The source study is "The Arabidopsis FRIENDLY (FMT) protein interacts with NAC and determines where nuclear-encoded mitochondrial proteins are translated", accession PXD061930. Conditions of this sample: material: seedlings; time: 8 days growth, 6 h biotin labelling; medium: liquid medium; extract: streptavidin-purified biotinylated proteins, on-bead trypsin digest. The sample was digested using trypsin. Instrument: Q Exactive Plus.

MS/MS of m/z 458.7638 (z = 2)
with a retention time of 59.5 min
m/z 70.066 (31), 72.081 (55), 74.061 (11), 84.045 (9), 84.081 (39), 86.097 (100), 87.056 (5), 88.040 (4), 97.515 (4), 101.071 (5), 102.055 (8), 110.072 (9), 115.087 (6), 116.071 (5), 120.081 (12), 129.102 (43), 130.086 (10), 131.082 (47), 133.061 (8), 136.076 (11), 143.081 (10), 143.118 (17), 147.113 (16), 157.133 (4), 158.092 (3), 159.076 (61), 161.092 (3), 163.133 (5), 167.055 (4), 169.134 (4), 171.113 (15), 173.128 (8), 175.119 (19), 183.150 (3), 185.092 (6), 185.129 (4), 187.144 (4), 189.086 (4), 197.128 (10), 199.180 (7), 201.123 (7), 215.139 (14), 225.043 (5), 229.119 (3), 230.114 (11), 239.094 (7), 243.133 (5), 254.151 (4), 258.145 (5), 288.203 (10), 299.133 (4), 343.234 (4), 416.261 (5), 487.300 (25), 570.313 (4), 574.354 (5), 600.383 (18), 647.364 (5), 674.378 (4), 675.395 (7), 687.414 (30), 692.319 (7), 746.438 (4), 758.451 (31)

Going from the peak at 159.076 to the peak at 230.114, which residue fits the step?
The interval measures 71.038 and matches alanine (A), residue mass 71.037.

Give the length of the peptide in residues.
Length: 9 residues.

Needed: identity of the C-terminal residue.
Arginine, symbol R.

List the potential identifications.
SAASLAQLR
Match probability: 0.99

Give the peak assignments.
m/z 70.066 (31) ?, 72.081 (55) ?, 74.061 (11) ?, 84.045 (9) imm(Q-NH3), 84.081 (39) ?, 86.097 (100) imm(L/I), 87.056 (5) ?, 88.040 (4) ?, 97.515 (4) ?, 101.071 (5) imm(Q), 102.055 (8) ?, 110.072 (9) ?, 115.087 (6) int AA-CO, 116.071 (5) ?, 120.081 (12) ?, 129.102 (43) ?, 130.086 (10) ?, 131.082 (47) a2, 133.061 (8) ?, 136.076 (11) ?, 143.081 (10) int AA, 143.118 (17) ?, 147.113 (16) ?, 157.133 (4) int LA-CO, 158.092 (3) y1-NH3, 159.076 (61) b2, 161.092 (3) ?, 163.133 (5) ?, 167.055 (4) ?, 169.134 (4) ?, 171.113 (15) ?, 173.128 (8) int SL-CO, 175.119 (19) y1, 183.150 (3) ?, 185.092 (6) ?, 185.129 (4) int LA, 187.144 (4) ?, 189.086 (4) ?, 197.128 (10) ?, 199.180 (7) ?, 201.123 (7) int SL, 215.139 (14) ?, 225.043 (5) ?, 229.119 (3) ?, 230.114 (11) b3, 239.094 (7) ?, 243.133 (5) ?, 254.151 (4) ?, 258.145 (5) ?, 288.203 (10) y2, 299.133 (4) b4-H2O, 343.234 (4) ?, 416.261 (5) y3, 487.300 (25) y4, 570.313 (4) ?, 574.354 (5) ?, 600.383 (18) y5, 647.364 (5) ?, 674.378 (4) ?, 675.395 (7) ?, 687.414 (30) y6, 692.319 (7) ?, 746.438 (4) ?, 758.451 (31) y7

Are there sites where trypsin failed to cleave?
Count: 0.

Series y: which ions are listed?
y1, y2, y3, y4, y5, y6 and y7.

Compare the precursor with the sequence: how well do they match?
Theoretical m/z = 458.7642, thus error = -0.8 ppm.